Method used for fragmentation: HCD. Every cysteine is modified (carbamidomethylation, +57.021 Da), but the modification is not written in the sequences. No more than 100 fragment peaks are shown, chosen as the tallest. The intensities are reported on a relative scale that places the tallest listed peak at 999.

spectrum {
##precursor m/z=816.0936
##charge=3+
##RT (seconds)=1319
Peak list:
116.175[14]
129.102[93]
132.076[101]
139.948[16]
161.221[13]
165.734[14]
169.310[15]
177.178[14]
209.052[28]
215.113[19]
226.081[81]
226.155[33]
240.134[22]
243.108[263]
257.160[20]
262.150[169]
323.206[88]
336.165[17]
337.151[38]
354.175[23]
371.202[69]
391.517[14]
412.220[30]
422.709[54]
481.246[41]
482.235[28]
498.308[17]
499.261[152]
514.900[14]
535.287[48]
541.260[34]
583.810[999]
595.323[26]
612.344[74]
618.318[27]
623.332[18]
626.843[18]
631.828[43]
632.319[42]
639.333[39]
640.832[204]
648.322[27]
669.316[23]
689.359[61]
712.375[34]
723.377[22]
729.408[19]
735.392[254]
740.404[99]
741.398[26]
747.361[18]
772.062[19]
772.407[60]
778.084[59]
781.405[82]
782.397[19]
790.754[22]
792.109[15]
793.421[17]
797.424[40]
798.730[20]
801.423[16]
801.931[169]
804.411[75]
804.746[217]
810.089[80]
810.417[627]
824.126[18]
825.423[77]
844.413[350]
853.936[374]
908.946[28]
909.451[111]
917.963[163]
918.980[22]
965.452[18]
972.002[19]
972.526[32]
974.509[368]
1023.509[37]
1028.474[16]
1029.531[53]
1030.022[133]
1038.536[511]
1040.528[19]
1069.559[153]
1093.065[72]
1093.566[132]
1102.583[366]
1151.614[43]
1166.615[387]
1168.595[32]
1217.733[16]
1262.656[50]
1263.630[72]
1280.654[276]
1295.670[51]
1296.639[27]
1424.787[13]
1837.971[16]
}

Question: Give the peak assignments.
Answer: 215.113 is a2 | 226.081 is b2-NH3 | 226.155 is internal PK | 243.108 is b2 | 257.160 is internal QK | 262.150 is y2 | 323.206 is internal PPK | 354.175 is b3-NH3 | 371.202 is b3 | 412.220 is internal GPEK | 422.709 is y7^2 | 481.246 is b4-H2O | 482.235 is b4-NH3 | 499.261 is b4 | 535.287 is y9^2 | 583.810 is y10^2 | 595.323 is b5-NH3 | 612.344 is b5 | 618.318 is y5 | 631.828 is b11-H2O^2 | 632.319 is b11-NH3^2 | 640.832 is b11^2 | 689.359 is b12^2 | 712.375 is y12^2 | 723.377 is b6-NH3 | 735.392 is y19^3 | 740.404 is b6 | 747.361 is y6 | 793.421 is b14-NH3^2 | 797.424 is b7 | 801.931 is b14^2 | 810.089 is prec-H2O^3 | 810.417 is prec-NH3^3 | 825.423 is y14^2 | 844.413 is y7 | 853.936 is y15^2 | 909.451 is y16-NH3^2 | 917.963 is y16^2 | 974.509 is y17^2 | 1023.509 is b9 | 1029.531 is y18-H2O^2 | 1030.022 is y18-NH3^2 | 1038.536 is y18^2 | 1069.559 is y9 | 1093.065 is b19^2 | 1093.566 is b19^2 M+1 | 1102.583 is y19^2 | 1151.614 is b10 | 1166.615 is y10 | 1262.656 is b11-H2O | 1263.630 is b11-NH3 | 1280.654 is b11

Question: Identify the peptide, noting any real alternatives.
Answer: NQKQLQGPEKEPPKPEQVESR, 99%